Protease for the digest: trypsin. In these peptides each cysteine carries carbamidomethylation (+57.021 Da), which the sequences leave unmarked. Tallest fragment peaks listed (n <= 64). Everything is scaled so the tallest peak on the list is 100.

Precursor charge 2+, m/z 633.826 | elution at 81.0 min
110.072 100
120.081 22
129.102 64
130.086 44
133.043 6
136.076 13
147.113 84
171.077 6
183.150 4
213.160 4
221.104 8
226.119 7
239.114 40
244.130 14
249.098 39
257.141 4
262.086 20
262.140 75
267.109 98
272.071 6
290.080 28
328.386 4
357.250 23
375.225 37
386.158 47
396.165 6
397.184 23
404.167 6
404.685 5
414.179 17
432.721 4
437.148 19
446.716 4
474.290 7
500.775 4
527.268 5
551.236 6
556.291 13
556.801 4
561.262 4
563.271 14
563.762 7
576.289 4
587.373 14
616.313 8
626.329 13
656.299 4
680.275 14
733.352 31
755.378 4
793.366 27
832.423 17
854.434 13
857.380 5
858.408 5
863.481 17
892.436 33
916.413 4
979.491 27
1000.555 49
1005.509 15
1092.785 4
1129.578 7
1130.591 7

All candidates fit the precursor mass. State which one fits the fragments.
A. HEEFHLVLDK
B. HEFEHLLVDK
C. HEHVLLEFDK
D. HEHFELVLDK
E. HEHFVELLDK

D
Matched b and y fragment ions: 15 for A, 13 for B, 10 for C, 18 for D and 13 for E.

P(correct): 0.99
Assigned peaks: imm. H (110.072) | imm. F (120.081) | y1-H2O (129.102) | y1-NH3 (130.086) | y1 (147.113) | internal LV (213.160) | a2 (239.114) | y2-H2O (244.130) | b2-H2O (249.098) | y2 (262.140) | b2 (267.109) | y3 (375.225) | b3-H2O (386.158) | internal EHF-H2O (396.165) | b6^2 (397.184) | b3 (404.167) | internal EHF (414.179) | b7^2 (446.716) | y4 (474.290) | y8^2 (500.775) | b4 (551.236) | y9-H2O^2 (556.291) | y5 (587.373) | b5 (680.275) | b6 (793.366) | y7 (863.481) | b7 (892.436) | y8 (1000.555) | b8 (1005.509) | y9 (1129.578) | y9+i (1130.591)
Looks chimeric with: CEFVSCEPLK (2+), giving b2 (290.080) | y3 (357.250) | b3 (437.148) | y6 (733.352) | y7 (832.423) | y8 (979.491)